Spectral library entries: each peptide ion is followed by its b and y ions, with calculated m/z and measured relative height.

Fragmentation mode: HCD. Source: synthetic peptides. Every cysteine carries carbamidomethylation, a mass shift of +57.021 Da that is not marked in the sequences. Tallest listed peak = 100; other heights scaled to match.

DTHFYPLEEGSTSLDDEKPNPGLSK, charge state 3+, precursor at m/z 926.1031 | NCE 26
BEGIN PEAKS
147.113	3 = y1
234.145	11 = y2
347.229	2 = y3
354.141	37 = b3
404.250	1 = y4
420.751	4 = y8++
485.272	4 = y9++
501.209	43 = b4
501.303	17 = y5
542.785	6 = y10++
566.751	2 = b9++
595.262	3 = b10++
600.299	3 = y11++
638.778	3 = b11++
656.841	2 = y12++
664.273	43 = b5
700.357	5 = y13++
712.399	30 = y7
750.881	3 = y14++
761.325	2 = b6
789.360	1 = b14++
794.397	2 = y15++
822.907	6 = y16++
840.494	5 = y8
874.409	4 = b7
887.429	6 = y17++
951.950	7 = y18++
969.536	6 = y9
1003.452	7 = b8
1008.492	4 = y19++
1057.018	100 = y20++
1084.563	6 = y10
1132.495	4 = b9
1138.550	58 = y21++
1189.516	3 = b10
1199.590	13 = y11
1212.084	29 = y22++
1215.540	2 = b22++
1272.082	4 = b23++
1276.548	2 = b11
1280.614	2 = y23++
1312.674	4 = y12
1377.596	1 = b12
1399.706	6 = y13
1500.754	1 = y14
1644.807	3 = y16
1692.739	2 = b15
1807.766	2 = b16
1936.808	1 = b17
END PEAKS

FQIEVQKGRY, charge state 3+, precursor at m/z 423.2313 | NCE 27
BEGIN PEAKS
182.081	1 = y1
262.153	1 = y4++
276.134	20 = b2
326.182	3 = y5++
338.182	1 = y2
375.716	17 = y6++
389.218	1 = b3
395.204	16 = y3
440.238	21 = y7++
496.780	100 = y8++
518.261	2 = b4
523.299	20 = y4
560.809	27 = y9++
617.329	1 = b5
651.357	19 = y5
750.426	17 = y6
879.468	11 = y7
992.552	1 = y8
END PEAKS

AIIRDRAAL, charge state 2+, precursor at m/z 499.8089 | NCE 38
BEGIN PEAKS
132.102	64 = y1
185.128	63 = b2
203.139	24 = y2
298.213	4 = b3
351.206	11 = y6++
363.224	72 = b6++
398.743	15 = b7++
407.748	100 = y7++
430.277	57 = y4
434.262	11 = b8++
454.314	13 = b4
464.290	4 = y8++
545.304	48 = y5
569.341	49 = b5
701.405	6 = y6
814.489	4 = y7
END PEAKS

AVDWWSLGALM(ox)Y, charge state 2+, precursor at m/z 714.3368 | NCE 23
BEGIN PEAKS
182.081	100 = y1
329.117	55 = y2
442.201	30 = y3
472.219	22 = b4
570.259	38 = y5
770.375	37 = y7
956.455	25 = y8
END PEAKS